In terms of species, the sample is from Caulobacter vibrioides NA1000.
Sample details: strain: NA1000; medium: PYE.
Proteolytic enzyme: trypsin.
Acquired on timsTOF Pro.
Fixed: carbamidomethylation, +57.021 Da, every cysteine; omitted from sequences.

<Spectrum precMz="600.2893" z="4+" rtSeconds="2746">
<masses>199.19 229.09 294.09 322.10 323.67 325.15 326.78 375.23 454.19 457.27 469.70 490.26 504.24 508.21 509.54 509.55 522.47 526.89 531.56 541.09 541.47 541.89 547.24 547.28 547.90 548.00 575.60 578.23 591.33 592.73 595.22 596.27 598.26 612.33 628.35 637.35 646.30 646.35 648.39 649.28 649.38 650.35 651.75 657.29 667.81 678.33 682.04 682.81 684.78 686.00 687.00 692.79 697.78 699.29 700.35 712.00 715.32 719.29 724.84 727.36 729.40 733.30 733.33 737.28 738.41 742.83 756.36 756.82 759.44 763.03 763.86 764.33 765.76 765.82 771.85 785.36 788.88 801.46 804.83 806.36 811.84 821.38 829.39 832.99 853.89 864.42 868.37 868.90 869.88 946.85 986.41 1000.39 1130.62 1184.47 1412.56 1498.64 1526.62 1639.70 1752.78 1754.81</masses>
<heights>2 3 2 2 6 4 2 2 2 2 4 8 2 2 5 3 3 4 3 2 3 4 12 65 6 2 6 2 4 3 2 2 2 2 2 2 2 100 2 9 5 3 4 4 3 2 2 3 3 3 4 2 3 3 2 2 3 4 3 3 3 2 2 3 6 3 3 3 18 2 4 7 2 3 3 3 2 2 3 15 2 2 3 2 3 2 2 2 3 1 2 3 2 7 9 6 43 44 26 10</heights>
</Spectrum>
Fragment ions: 375.23 (y3 +ISR); 490.26 (y4 +D); 547.28 (y5 +G); 646.35 (y6 +V); 323.67 (y6++); 759.44 (y7 +L); 1130.62 (y11); 1412.56 (b14); 1526.62 (b15 +N); 1639.70 (b16 +L); 1752.78 (b17 +L); 628.35 (y6-H2O)
Rank 1: LNDPSSIQGGFNSGNLLVGDISR + a potassium ion in place of a proton (+37.956 Da) (site open)
Estimated confidence: 40%
Also possible: none of these 60%
Precursor neutral mass: 2397.128 Da